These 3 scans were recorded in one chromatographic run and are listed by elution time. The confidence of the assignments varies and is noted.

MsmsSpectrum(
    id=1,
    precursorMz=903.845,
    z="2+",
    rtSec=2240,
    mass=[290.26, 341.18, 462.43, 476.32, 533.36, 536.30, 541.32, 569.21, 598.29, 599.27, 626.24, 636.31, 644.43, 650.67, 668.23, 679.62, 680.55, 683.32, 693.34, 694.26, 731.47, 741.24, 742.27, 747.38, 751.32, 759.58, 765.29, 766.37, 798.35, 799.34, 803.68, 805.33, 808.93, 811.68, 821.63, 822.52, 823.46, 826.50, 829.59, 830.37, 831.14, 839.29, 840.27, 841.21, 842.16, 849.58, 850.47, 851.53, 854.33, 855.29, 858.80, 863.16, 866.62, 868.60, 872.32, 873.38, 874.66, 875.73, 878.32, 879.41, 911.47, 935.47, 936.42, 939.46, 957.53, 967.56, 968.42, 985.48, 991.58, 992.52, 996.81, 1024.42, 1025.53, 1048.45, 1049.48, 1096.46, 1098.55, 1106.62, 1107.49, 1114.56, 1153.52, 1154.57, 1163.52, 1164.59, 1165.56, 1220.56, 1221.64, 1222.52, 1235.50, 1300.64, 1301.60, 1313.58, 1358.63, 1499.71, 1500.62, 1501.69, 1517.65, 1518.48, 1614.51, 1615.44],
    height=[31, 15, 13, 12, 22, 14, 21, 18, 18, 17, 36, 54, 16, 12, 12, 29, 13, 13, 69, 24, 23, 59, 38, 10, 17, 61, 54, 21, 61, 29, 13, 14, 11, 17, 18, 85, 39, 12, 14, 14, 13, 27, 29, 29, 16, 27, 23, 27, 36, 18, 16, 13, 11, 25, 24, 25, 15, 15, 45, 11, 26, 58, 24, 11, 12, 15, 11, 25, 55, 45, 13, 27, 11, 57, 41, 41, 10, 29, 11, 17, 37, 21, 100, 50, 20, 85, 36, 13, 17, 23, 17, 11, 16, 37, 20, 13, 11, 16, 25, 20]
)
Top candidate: EC[Carbamidomethyl]C[Carbamidomethyl]HGDLLEC[Carbamidomethyl]AD[Carbamidomethyl]DR
Assignment confidence: 45%
Runners-up: EC[Carbamidomethyl]C[Carbamidomethyl]HGDLLE[Carbamidomethyl]C[Carbamidomethyl]ADDR [20%]; EC[Carbamidomethyl]C[Carbamidomethyl]HGDLLEC[Carbamidomethyl]ADD[Carbamidomethyl]R [5%]
Localization is not certain.
Peak assignments under the best match:
y2 or b2 290.26
y3 462.43
y4 533.36
b4-H2O 569.21
b5-H2O 626.24
b5 644.43
y11++ 679.62
y5 693.34
y5 13C 694.26
b6-H2O 741.24
y12++ or b12++ 759.58
y6-NH3 805.33
y6 822.52
y6 13C 823.46
b7-H2O 854.33
b7-H2O 13C 855.29
b7 872.32
y7 935.47
y7 13C 936.42
b8-H2O 967.56
b8-H2O 13C 968.42
b8 985.48
y8 1048.45
y8 13C 1049.48
b9-H2O 1096.46
b9 1114.56
y9 1163.52
y9 13C 1164.59
y10 1220.56
y10 13C 1221.64
y12 or b12 1517.65

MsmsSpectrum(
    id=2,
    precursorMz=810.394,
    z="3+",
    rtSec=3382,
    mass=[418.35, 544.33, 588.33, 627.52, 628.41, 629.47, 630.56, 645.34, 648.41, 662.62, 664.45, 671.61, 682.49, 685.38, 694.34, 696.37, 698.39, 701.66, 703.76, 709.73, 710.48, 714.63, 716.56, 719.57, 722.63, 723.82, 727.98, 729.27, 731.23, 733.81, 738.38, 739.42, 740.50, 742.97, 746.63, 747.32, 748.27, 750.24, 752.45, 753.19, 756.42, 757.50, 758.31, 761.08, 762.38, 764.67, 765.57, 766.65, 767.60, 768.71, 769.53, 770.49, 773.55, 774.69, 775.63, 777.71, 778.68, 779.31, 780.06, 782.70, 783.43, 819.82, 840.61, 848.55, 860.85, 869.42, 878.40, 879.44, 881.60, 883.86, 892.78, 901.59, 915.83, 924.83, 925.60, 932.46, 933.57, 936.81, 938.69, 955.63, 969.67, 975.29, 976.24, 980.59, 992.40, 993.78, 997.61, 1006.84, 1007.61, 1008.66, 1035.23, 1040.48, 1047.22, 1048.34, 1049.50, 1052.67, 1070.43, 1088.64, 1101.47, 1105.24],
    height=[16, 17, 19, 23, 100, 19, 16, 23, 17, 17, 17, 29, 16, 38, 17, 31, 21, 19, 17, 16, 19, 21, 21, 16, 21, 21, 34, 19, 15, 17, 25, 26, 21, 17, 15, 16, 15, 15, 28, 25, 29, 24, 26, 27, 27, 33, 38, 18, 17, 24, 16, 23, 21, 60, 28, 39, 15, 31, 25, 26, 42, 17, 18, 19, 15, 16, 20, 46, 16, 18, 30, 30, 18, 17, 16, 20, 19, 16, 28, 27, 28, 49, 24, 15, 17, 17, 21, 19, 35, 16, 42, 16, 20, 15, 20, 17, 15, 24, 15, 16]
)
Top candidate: KD[Carbamidomethyl]LYANNVLSGGTTM[Oxidation]YPGIADR
Assignment confidence: 35%
Runners-up: [Carbamidomethyl]-KDLYANNVLSGGTTM[Oxidation]YPGIADR [20%]; K[Carbamidomethyl]DLYANNVLSGGTTM[Oxidation]YPGIADR [5%]
Localization is not certain.
Peak assignments under the best match:
y6 628.41
y6 13C 629.47
b12++ 645.34
b5 648.41
y13++ 671.61
y14++ 727.98
b14++ 746.63
b6 762.38
y15++ 777.71
b16++ 901.59
b8 975.29
b8 13C 976.24
b19++ 1035.23
b9 1088.64

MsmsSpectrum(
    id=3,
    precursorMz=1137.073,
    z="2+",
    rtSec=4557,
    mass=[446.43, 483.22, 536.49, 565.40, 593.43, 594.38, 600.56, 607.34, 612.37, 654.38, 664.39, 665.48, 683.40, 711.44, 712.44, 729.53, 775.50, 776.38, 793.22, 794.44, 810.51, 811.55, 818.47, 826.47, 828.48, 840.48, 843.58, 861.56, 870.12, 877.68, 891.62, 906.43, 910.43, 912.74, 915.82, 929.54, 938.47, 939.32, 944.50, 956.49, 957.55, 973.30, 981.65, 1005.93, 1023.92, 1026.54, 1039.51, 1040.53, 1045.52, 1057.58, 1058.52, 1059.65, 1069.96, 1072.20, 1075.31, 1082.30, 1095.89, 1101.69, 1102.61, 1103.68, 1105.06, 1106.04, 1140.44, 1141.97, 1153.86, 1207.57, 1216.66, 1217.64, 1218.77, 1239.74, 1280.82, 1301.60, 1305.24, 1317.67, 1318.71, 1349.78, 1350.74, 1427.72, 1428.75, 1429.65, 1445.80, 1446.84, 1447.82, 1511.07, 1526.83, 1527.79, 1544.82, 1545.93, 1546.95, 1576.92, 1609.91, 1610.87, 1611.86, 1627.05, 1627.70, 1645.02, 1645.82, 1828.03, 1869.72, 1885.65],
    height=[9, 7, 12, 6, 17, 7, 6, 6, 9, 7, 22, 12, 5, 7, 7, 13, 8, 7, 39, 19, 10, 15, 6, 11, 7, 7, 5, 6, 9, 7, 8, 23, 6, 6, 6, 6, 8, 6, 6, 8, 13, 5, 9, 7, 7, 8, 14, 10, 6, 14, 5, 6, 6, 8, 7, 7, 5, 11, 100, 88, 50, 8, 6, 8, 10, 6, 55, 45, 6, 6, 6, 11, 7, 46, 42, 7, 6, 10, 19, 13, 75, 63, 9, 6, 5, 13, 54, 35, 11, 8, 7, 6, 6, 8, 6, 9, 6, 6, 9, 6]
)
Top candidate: no reliable match

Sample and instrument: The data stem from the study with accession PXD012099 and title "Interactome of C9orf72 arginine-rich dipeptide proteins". Taxon: Drosophila melanogaster. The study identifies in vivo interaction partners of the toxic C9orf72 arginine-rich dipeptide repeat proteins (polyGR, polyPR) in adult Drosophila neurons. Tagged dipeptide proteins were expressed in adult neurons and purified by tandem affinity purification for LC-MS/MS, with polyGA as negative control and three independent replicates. Sample conditions: material: brain (adult neurons); genotype: elavGS-driven polyPR (90-100 repeats) with GSTAP tag; treatment: bait: polyPR; extract: tandem affinity purification (GSTAP). The proteins had been digested by trypsin. Peptides were fragmented with CID and the spectra were recorded on LTQ Orbitrap Velos. Low-resolution MS/MS; allow 0.5 m/z on fragment masses.